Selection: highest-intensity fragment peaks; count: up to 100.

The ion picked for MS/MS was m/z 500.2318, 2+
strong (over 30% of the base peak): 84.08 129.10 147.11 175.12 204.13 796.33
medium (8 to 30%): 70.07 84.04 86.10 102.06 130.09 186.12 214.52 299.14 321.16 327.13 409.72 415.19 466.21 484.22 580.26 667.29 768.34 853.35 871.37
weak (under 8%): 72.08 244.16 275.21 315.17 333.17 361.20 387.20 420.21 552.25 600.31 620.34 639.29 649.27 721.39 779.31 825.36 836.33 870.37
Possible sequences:
1. RMYESEGK [confident]
Molecular formula: C41H66N12O15S; Theoretical neutral mass: 998.4491 Da; Precursor mass error: -0.1 ppm; Explained intensity: 62%; Backbone bonds with an ion: 4 of 7; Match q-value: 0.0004; Protein match: Uveal autoantigen with coiled-coil domains and ankyrin repeats (Uaca, Q8CGB3); Position in protein: 510-517; Order not shown by the fragments: R1-E4
Peaks accounted for: 84.04 imm. E-H2O | 84.08 imm. K-NH3 | 102.06 imm. E | 129.10 y(1)-H2O | 130.09 y(1)-NH3 | 147.11 y(1) | 186.12 y(2)-H2O | 204.13 y(2) | 315.17 y(3)-H2O | 420.21 y(4) | 580.26 b(4) | 639.29 a(5) | 649.27 b(5)-H2O | 667.29 b(5) | 768.34 a(6) | 779.31 b(6)-NH3 | 796.33 b(6) | 825.36 a(7) | 836.33 b(7)-NH3 | 853.35 b(7)

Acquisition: The analysed material came from Mus musculus. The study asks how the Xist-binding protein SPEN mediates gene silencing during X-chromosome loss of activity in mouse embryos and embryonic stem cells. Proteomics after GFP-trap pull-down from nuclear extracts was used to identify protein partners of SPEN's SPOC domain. The sample: material: nuclear extract; extract: GFP-trap immunoprecipitate. The proteins underwent trypsin digestion. Spectra from Q Exactive HF-X, fragmentation method HCD.